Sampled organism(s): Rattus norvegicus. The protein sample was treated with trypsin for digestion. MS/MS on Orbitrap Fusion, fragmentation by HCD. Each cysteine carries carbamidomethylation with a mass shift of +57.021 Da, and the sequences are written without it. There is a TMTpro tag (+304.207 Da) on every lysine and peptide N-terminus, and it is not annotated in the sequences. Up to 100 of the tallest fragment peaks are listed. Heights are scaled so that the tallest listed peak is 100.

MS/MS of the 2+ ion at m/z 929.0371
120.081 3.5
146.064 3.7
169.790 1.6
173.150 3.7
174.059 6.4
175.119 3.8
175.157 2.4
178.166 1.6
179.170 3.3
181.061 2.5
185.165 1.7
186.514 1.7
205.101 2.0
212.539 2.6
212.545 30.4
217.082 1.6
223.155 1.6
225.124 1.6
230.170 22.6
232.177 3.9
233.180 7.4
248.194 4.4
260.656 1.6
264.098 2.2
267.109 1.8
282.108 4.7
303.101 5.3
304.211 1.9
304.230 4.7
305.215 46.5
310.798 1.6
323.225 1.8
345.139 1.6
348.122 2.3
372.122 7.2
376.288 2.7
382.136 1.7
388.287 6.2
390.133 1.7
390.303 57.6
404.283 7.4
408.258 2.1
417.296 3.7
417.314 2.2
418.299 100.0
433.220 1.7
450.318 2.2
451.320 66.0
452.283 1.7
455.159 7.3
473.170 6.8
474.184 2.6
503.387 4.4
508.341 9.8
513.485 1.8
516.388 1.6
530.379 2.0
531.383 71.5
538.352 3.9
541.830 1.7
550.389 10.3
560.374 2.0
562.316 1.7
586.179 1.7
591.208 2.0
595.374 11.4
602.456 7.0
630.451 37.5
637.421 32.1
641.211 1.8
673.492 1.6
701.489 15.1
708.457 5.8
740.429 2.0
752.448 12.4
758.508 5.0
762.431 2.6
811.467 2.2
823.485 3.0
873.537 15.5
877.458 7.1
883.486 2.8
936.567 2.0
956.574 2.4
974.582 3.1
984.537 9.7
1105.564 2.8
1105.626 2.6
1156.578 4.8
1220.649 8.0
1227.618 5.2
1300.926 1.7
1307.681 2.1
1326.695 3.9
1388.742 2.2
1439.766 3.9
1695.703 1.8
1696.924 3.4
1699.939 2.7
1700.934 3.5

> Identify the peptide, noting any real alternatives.
- ILVAGDTMDSVK 0.99

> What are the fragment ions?
b1 418.299
b2 531.383
y1 451.320
a1 390.303
tag ion 305.215
b3 630.451
y3 637.421
b6 873.537
b4 701.489
y4 752.448
y2 550.389
y6 984.537
b9 1220.649
a3 602.456
y9 1227.618
b5 758.508
y8 1156.578
a2 503.387
y10 1326.695
y11 1439.766
b7 974.582
y5 883.486
b8 1105.626
b7-H2O 956.574
internal DTM 348.122
b11-H2O 1388.742
b10 1307.681
a4 673.492
internal DT 217.082
internal AGDT 345.139

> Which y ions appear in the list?
y1, y2, y3, y4, y5, y6, y8, y9, y10 and y11.

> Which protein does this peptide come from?
AP-2 complex subunit alpha-2 (Ap2a2, P18484), residues 154 to 165.